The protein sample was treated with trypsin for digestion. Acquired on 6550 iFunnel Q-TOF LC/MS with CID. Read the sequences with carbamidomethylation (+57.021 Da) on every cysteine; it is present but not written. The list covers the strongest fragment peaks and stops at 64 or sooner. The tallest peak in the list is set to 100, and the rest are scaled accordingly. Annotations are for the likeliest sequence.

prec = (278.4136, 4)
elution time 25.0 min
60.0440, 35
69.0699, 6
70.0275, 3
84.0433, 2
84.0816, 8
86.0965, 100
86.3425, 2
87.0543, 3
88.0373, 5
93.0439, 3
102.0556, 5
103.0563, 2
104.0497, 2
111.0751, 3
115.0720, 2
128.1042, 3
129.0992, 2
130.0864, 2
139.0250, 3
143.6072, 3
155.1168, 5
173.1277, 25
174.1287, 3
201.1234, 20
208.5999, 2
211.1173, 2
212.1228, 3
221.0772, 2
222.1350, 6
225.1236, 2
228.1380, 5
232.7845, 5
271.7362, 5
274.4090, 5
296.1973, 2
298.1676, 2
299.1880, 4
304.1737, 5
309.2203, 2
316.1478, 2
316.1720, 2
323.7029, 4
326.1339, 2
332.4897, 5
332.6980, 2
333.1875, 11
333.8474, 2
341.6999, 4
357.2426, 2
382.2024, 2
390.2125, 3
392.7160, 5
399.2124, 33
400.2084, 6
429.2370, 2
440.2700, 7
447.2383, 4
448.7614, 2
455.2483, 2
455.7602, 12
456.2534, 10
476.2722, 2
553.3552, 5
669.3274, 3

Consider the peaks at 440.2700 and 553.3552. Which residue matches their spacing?
Spacing 113.0852 -> leucine or isoleucine (L/I), residue mass 113.0841.

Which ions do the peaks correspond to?
y3 (440.2700) | y4 (553.3552) | y5^2+ (341.6999) | y5^3+ (228.1380) | y6^2+ (399.2124) | y7^2+ (455.7602) | y7^3+ (304.1737) | y8^3+ (333.1875) | b2 (201.1234) | b4 (429.2370) | y1-NH3 (130.0864) | y3-NH3^2+ (212.1228) | y5-H2O^2+ (332.6980) | y6-H2O^2+ (390.2125) | y7-NH3^2+ (447.2383) | b3-H2O (296.1973) | a2 (173.1277) | SLD internal (316.1478) | Imm-S (60.0440) | Imm-E-H2O (84.0433) | Imm-K-NH3 (84.0816) | Imm-L/I (86.0965) | Imm-E (102.0556) | a2 isotope (174.1287)

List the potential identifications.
{"LSLDELHRK": "99%"}

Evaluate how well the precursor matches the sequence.
From the calculated m/z, 278.4121, an error of +5.4 ppm follows.

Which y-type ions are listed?
y3, y4, y5, y6, y7 and y8.

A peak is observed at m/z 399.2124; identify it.
m/z 399.2124 corresponds to y6^2+, i.e. the last 6 residues (DELHRK), charge 2+.